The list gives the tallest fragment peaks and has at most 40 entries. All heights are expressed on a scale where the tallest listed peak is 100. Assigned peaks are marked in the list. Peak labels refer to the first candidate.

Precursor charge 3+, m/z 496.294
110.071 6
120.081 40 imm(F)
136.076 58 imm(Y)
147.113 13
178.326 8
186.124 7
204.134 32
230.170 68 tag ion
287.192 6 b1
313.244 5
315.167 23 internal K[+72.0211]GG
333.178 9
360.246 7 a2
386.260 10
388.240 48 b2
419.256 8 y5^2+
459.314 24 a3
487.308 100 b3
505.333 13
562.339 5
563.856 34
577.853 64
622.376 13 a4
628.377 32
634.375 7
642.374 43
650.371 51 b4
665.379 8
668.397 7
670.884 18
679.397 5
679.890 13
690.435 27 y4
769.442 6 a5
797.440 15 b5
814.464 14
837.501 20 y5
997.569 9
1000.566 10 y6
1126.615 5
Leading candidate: [+229.1629]-GTVYFK[+72.0211]GGK[+229.1629]
How sure: 40%
Competing matches: none found
Neutral mass: 1485.860 Da

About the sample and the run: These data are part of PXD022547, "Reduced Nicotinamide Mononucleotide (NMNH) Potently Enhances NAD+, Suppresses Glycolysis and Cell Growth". The specimen is from Homo sapiens. Sample details: material: cultured cells. The peptides come from proteins digested with trypsin. Setup: Orbitrap Fusion Lumos, HCD.